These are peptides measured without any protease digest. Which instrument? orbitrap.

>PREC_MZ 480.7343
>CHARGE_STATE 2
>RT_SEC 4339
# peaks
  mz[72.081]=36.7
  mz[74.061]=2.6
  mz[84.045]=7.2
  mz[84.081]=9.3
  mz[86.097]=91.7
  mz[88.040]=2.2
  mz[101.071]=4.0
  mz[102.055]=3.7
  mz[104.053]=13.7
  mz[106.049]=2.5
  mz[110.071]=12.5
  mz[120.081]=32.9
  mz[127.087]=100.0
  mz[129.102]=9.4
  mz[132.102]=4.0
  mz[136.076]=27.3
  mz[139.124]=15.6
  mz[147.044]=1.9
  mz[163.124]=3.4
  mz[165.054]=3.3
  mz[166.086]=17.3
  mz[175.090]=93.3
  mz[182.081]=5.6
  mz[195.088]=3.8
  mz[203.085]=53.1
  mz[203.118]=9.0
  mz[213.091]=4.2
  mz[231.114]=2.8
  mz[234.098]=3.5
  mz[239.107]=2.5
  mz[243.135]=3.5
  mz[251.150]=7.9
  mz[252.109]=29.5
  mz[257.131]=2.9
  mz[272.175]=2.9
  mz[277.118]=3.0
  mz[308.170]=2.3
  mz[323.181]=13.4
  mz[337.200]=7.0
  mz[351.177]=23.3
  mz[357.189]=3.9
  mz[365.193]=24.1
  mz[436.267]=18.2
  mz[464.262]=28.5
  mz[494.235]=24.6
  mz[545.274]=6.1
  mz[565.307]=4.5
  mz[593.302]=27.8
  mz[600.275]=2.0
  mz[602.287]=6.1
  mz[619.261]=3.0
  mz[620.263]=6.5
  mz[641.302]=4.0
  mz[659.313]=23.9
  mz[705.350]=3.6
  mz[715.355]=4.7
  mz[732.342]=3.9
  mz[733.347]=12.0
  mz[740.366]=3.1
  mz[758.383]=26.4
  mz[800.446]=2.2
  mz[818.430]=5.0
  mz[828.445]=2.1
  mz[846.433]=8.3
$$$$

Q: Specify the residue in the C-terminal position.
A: F (phenylalanine).

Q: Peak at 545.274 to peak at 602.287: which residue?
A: Observed difference: 57.013. Matching residue: glycine (G). Residue mass: 57.021.

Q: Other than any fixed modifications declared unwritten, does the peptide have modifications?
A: None.

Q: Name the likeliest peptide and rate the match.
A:
1. AMVGGHLEF | near certain

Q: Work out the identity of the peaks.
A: 72.081 is imm V, 84.045 is imm E-H2O, 86.097 is imm L/I, 102.055 is imm E, 104.053 is imm M, 110.071 is imm H, 120.081 is imm F, 166.086 is y1, 175.090 is a2, 195.088 is int(GH), 203.085 is b2, 231.114 is int(MV), 243.135 is int(LE), 251.150 is int(HL), 252.109 is int(GGH), 277.118 is y2-H2O, 308.170 is int(GHL), 351.177 is int(VGGH), 365.193 is int(GGHL), 545.274 is y4, 602.287 is y5, 641.302 is y6-H2O, 659.313 is y6, 740.366 is y7-H2O, 758.383 is y7